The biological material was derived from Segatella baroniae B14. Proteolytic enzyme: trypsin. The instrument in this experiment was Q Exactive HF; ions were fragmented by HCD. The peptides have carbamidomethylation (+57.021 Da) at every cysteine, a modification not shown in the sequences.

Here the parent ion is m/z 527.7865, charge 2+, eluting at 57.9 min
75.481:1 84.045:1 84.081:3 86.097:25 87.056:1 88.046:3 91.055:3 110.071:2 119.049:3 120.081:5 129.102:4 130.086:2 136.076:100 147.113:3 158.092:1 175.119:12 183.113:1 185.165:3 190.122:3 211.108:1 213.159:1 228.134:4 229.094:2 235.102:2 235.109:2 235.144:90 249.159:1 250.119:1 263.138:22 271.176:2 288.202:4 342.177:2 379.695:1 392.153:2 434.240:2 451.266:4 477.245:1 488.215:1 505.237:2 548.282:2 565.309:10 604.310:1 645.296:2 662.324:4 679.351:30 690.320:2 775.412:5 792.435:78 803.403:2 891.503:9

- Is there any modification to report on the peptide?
  No, nothing to report.

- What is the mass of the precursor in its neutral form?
  M = (m/z − 1.00728) × 2 = 1053.558 Da.

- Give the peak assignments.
  175.119 y1, 288.202 y2, 451.266 y3, 565.309 y4, 679.351 y5, 792.435 y6, 891.503 y7, 263.138 b2, 604.310 b5, 158.092 y1-NH3, 271.176 y2-NH3, 434.240 y3-NH3, 548.282 y4-NH3, 662.324 y5-NH3, 775.412 y6-NH3, 235.144 a2, 185.165 int. VL-CO, 213.159 int. VL, 228.134 int. LN, 229.094 int. NN, 342.177 int. LNN, 392.153 int. NNY, 505.237 int. LNNY, 86.097 Imm-L/I, 87.056 Imm-N, 136.076 Imm-Y

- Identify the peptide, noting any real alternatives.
  * YVLNNYLR	99%

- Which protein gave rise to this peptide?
  D-alanine--D-alanine ligase (ddl, D8DU60), residues 121 to 128.

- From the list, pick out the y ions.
  y1, y2, y3, y4, y5, y6 and y7.

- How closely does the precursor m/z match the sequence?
  Calculated m/z: 527.7876; error: -2.2 ppm.